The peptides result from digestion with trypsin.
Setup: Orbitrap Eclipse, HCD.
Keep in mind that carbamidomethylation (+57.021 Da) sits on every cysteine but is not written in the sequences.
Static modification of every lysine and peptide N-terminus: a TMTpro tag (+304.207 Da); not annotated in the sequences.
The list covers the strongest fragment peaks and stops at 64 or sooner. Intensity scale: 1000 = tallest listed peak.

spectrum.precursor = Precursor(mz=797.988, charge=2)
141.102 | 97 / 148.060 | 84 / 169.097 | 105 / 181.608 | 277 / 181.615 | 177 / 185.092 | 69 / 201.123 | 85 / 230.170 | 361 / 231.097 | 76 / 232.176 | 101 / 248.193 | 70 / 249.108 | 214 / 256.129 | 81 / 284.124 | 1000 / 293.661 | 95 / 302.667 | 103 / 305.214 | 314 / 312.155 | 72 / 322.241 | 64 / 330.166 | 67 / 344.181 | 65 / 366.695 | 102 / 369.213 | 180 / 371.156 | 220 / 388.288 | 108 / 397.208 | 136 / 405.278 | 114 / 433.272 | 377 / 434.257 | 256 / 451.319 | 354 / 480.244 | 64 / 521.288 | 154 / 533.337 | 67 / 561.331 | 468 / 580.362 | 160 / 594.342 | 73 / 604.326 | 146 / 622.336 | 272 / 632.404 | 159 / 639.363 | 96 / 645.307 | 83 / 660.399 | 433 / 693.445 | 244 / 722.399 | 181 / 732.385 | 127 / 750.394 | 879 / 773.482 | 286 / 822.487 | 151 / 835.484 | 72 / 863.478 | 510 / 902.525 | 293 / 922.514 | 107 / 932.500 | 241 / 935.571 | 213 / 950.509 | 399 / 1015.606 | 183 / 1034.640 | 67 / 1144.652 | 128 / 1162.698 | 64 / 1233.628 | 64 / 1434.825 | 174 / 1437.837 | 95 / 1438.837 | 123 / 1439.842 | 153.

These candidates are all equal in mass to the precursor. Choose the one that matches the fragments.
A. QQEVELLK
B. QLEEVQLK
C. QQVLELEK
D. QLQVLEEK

The answer is C, QQVLELEK. b and y ions matched: 6 for A, 4 for B, 14 for C and 8 for D.

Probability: 0.99
Labelled peaks: 451.319 = y1 | 580.362 = y2 | 693.445 = y3 | 822.487 = y4 | 935.571 = y5 | 1034.640 = y6 | 1162.698 = y7 | 433.272 = b1 | 561.331 = b2 | 660.399 = b3 | 773.482 = b4 | 902.525 = b5 | 1015.606 = b6 | 1144.652 = b7 | 405.278 = a1 | 533.337 = a2 | 632.404 = a3 | 305.214 = intact tag